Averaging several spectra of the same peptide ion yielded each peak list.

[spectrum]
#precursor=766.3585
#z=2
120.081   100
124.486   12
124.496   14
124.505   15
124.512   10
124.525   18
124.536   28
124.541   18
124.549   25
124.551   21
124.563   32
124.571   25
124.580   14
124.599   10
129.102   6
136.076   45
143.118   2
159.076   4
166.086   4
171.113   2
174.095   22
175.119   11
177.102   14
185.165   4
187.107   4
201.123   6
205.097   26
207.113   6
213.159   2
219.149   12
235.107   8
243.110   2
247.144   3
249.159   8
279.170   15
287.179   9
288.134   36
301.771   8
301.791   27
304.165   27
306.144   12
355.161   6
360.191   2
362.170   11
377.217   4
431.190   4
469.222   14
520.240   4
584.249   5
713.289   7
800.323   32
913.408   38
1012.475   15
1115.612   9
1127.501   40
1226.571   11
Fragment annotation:
175.119  y1 +R
469.222  y3 +YM
584.249  y4 +D
713.289  y5 +E
800.323  y6 +S
913.408  y7 +L
1012.475  y8 +V
1127.501  y9 +D
159.076  b2 +AS
306.144  b3 +F
520.240  b5 +VD
288.134  b3-H2O
185.165  internal-VL-CO
201.123  internal-LS
207.113  internal-SF-CO
213.159  internal-VL
219.149  internal-FV-CO
235.107  internal-SF
247.144  internal-FV
362.170  internal-FVD
120.081  imm F
136.076  imm Y
Best hit: ASFVDVLSEDYMR
Probability: 0.99
Chemical formula: C67H102N16O23S | Calculated monoisotopic mass: 1530.7024 Da | Share of listed intensity explained: 48% | Backbone bonds with an ion: 10 of 12

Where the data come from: Biological source: Escherichia coli. Which fragmentation method? HCD.